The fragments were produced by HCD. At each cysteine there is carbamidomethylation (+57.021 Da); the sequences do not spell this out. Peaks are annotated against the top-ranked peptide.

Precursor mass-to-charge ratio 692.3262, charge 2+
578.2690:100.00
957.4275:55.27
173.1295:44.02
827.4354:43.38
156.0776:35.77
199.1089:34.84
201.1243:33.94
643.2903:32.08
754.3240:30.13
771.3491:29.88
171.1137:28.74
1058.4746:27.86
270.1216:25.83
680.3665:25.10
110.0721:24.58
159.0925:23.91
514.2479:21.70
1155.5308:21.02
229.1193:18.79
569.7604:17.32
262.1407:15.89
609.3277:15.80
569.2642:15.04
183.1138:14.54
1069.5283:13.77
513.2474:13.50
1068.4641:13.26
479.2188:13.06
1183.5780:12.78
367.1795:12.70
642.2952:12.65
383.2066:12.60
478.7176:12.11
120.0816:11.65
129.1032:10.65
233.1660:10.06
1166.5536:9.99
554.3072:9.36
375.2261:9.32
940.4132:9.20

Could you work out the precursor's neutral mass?
From (m/z − 1.00728) × 2 we get 1382.638 Da.

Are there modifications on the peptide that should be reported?
None.

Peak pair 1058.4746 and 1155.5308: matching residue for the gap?
Spacing 97.0562 -> proline (P), residue mass 97.0528.

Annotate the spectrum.
m/z 110.0721: Imm-H
m/z 156.0776: y1+
m/z 159.0925: Imm-W
m/z 171.1137: int PT-CO
m/z 199.1089: int PT
m/z 201.1243: a2+
m/z 229.1193: b2+
m/z 270.1216: y2+
m/z 383.2066: y3+
m/z 479.2188: y7++
m/z 513.2474: int PTWQ
m/z 514.2479: y4+
m/z 569.2642: y9-H2O++
m/z 569.7604: y9-NH3++
m/z 578.2690: y9++
m/z 642.2952: int PTWQE
m/z 643.2903: y5+
m/z 754.3240: y6-NH3+
m/z 771.3491: y6+
m/z 957.4275: y7+
m/z 1058.4746: y8+
m/z 1155.5308: y9+

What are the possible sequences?
LDPTWQEMLNH [high, 99%]

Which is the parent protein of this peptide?
SH3 domain-binding protein 5-like (SH3BP5L, Q7L8J4), residues 165 to 175.

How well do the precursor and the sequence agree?
Error +6.5 ppm vs. calculated m/z 692.3217.